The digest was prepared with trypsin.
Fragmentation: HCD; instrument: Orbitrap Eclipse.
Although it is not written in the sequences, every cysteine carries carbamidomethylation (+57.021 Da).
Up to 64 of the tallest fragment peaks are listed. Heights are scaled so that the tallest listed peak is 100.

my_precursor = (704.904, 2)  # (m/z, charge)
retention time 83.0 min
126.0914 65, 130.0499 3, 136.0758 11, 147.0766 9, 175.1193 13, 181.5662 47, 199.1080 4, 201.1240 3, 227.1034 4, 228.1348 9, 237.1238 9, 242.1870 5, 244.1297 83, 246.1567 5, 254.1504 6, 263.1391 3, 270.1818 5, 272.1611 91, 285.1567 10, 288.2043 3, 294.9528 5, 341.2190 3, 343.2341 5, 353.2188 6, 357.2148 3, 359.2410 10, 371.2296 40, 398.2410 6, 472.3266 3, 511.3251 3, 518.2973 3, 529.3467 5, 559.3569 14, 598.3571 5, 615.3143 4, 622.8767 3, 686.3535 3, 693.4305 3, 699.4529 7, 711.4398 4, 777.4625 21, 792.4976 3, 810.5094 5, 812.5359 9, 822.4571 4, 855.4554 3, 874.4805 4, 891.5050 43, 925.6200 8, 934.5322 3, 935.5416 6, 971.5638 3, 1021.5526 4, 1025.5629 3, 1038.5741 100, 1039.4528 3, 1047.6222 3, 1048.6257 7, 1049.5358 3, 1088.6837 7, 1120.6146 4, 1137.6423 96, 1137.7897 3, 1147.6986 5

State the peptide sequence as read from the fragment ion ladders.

The 2+ precursor ion, m/z 704.904, has neutral mass 1407.793 Da.

Stepping through the y ions from the C-terminus, beginning from water plus a proton (19.018):
y1 175.1193: +156.1015 = R
y2 246.1567: +71.0374 = A
y3 359.2410: +113.0843 = L/I
y4 472.3266: +113.0856 = L/I
y5 559.3569: +87.0303 = S
y7 777.4625: +218.1056 = tentatively A + F, order unknown
y8 891.5050: +114.0425 = N
y9 1038.5741: +147.0691 = F
y10 1137.6423: +99.0682 = V
From the final y ion to the full peptide (MH+): 271.16 = an unassigned stretch

b ladder from the N-terminus, baseline proton = 1.007:
b? 272.1611: +271.1538 = an unassigned stretch
b? 371.2296: +99.0685 = V
b? 518.2973: +147.0677 = F

So far the sequence reads (271.1538 Da)VFN(218.1056 Da)SLLAR, with masses in place of the unread parts. Each L may be isoleucine.

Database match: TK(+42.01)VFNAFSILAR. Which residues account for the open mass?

271.1538 Da is TK(+42.01), whose residues add up to 271.153.
218.1056 Da is AF, whose residues add up to 218.106.
The whole peptide comes to 1407.787 Da, against 1407.793 measured.

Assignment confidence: confident, 98%
Ions assigned:
175.1193,y(1)
246.1567,y(2)
359.2410,y(3)
472.3266,y(4)
559.3569,y(5)
777.4625,y(7)
891.5050,y(8)
1038.5741,y(9)
1137.6423,y(10)
272.1611,b(2)
371.2296,b(3)
518.2973,b(4)
874.4805,y(8)-NH3
1021.5526,y(9)-NH3
1120.6146,y(10)-NH3
254.1504,b(2)-H2O
353.2188,b(3)-H2O
615.3143,b(5)-NH3
686.3535,b(6)-NH3
343.2341,a(3)
201.1240,internal-SI
242.1870,internal-K(+42.01)V-CO
270.1818,internal-K(+42.01)V
126.0914,imm. K(ac)-NH3